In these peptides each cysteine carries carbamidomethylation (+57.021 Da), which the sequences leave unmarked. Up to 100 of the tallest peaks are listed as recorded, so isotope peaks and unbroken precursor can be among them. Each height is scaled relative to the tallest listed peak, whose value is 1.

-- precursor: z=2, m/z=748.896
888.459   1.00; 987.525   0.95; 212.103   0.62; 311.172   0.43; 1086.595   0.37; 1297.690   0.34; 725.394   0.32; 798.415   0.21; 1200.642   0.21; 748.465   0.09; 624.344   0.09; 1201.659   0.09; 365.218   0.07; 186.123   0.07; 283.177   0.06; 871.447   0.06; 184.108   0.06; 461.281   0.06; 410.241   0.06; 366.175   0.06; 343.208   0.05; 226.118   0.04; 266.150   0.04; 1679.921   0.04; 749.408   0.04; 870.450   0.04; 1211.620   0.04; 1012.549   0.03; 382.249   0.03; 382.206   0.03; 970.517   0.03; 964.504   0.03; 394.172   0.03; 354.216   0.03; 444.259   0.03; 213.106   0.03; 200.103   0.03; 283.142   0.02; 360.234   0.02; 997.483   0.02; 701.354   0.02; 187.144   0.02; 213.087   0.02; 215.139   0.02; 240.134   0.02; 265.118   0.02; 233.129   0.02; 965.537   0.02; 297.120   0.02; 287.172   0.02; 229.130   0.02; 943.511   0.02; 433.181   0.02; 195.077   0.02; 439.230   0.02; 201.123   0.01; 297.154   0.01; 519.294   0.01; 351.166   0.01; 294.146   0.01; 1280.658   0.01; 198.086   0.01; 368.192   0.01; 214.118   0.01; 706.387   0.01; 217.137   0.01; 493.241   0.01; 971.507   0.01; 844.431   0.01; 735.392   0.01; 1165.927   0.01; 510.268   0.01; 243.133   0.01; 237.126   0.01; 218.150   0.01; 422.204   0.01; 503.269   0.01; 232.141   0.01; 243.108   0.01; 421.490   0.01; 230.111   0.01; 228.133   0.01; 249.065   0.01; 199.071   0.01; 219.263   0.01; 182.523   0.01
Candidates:
  GAAPNVVYTYTGKR: firm
Modifications: none | Elemental formula: C67H105N19O20 | Monoisotopic mass: 1495.7783 Da | Explained intensity: 77% | Cleavages seen: 9 of 13 | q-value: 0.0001 | Measured neutral mass: 1495.777 Da | Order not fixed by the main ion series: G1-A3, G12-R14
Explained peaks: 360.234: y3, 461.281: y4, 624.344: y5, 725.394: y6, 888.459: y7, 987.525: y8, 1086.595: y9, 1200.642: y10, 1297.690: y11, 200.103: b3, 297.154: b4, 510.268: b6, 343.208: y3-NH3, 444.259: y4-NH3, 870.450: y7-H2O, 1280.658: y11-NH3, 394.172: b5-NH3, 493.241: b6-NH3, 184.108: internal PN-CO, 186.123: internal GK, 212.103: internal PN, 214.118: internal NV, 240.134: internal AAP, 265.118: internal YT, 283.142: internal APN, 287.172: internal TGK, 311.172: internal PNV, 382.206: internal APNV, 410.241: internal PNVV, 213.106: internal PN isotope

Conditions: Sample species: Homo sapiens. Recorded for this sample: strain: SupT1; material: Flag immunoprecipitate from cell lysate. Digested with trypsin. Recorded on Q Exactive. The peak lists were processed by MaxQuant, which moves fragments of known charge to their 1+ m/z.